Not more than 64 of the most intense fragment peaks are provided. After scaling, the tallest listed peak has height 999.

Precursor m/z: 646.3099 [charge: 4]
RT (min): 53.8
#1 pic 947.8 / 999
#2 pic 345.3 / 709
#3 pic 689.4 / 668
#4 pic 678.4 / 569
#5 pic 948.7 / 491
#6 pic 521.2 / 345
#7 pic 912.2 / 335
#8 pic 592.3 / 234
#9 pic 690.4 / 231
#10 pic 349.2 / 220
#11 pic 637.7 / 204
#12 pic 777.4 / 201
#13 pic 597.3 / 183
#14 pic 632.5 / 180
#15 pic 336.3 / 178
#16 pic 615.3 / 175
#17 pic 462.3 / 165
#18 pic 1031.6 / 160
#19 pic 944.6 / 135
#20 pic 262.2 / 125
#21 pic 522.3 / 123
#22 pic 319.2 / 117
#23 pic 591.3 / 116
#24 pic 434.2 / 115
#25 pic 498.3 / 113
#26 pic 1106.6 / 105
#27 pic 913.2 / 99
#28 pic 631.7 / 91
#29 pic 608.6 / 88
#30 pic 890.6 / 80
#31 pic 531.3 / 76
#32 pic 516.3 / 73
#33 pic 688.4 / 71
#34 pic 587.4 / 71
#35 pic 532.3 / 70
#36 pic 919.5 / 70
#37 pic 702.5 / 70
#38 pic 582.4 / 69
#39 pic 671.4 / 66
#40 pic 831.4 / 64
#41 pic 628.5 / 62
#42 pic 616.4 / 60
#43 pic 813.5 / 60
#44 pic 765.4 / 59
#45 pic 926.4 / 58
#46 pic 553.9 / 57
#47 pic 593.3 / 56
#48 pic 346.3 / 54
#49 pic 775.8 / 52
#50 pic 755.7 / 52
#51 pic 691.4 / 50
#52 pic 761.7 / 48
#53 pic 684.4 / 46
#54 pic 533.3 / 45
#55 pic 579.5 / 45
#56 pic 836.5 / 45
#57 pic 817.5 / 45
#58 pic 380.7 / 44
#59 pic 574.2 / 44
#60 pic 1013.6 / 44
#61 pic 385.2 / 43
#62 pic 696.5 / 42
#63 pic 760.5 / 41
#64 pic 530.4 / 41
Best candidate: FIGETLQMHHDLVWDAPASDGSR (fairly confident)
Elemental formula: C113H168N32O36S
Error: +3.3 ppm
Backbone bonds with an ion: 8 of 22
Precursor neutral mass: 2581.210 Da
Assigned peaks: b16^2 = 947.8, y7^2 = 345.3, y7 = 689.4, y5 = 521.2, b15^2 = 912.2, y6 = 592.3, y7 13C = 690.4, y12^2 = 637.7, b18^2 = 1031.6, y2 = 262.2, y5 13C = 522.3, y3 = 319.2, y4 = 434.2, b15^3 = 608.6, y7-18 = 671.4, y6 13C = 593.3, y8^2 = 380.7, y6-18 = 574.2, y8 = 760.5

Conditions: Source organism: Cutibacterium granulosum DSM 20700. Cleavage enzyme: trypsin. MS instrument: Orbitrap Fusion Lumos | fragmentation: CID. Expect fragment mass errors of up to 0.5 m/z.